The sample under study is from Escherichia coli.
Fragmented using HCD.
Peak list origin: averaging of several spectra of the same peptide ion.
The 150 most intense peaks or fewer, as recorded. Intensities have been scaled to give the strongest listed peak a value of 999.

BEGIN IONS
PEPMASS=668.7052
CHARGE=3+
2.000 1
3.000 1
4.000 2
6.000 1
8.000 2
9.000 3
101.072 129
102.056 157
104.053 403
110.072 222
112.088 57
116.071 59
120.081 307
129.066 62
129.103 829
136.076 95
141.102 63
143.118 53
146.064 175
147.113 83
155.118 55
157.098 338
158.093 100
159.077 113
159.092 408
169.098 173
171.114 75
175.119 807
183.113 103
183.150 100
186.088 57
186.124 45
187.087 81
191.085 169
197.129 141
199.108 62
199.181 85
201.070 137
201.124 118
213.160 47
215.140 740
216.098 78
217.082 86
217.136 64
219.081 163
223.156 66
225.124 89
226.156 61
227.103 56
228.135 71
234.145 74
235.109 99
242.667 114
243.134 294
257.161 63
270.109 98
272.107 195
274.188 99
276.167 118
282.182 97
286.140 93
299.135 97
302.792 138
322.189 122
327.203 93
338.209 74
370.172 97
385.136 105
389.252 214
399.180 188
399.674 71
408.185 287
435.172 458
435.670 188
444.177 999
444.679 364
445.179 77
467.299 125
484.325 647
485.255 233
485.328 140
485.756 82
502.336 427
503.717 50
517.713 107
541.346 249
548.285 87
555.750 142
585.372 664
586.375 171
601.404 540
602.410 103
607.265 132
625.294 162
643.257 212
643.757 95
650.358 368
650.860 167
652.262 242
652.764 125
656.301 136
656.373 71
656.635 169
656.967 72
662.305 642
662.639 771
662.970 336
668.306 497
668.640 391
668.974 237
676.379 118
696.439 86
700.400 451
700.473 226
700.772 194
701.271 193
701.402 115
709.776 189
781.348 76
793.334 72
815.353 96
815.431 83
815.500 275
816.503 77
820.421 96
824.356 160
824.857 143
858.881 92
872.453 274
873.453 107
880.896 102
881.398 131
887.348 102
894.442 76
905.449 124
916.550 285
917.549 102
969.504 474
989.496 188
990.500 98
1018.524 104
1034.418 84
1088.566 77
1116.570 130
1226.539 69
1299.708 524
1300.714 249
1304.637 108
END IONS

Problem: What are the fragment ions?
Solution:
| m/z | ion |
|---|---|
| 175.119 | y1 |
| 276.167 | y2 |
| 389.252 | y3 |
| 502.336 | y4 |
| 601.404 | y5 |
| 700.473 | y6 |
| 815.500 | y7 |
| 916.550 | y8 |
| 157.098 | b2 |
| 286.140 | b3 |
| 989.496 | b9 |
| 1088.566 | b10 |
| 1304.637 | b12 |
| 158.093 | y1-NH3 |
| 186.124 | y3-H2O^2 |
| 484.325 | y4-H2O |
| 242.667 | y4-H2O^2 |
| 129.103 | a2 |
| 327.203 | int(PTK) |
| 102.056 | immonium E |
| 112.088 | immonium R-NH3 |
| 120.081 | immonium F |
| 485.328 | y4-H2O 13C |
| 602.410 | y5 13C |
| 816.503 | y7 13C |
| 917.549 | y8 13C |
| 990.500 | b9 13C |

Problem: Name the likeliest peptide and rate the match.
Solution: GVEPTKFTEVTDVVLITR (prob. 99%)

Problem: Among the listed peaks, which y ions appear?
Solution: y1, y2, y3, y4, y5, y6, y7 and y8.

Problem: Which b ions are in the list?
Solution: b2, b3, b9, b10 and b12.

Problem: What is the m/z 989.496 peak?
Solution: The peak at m/z 989.496 is assigned to b9, which represents the first 9 residues (GVEPTKFTE), charge 1+.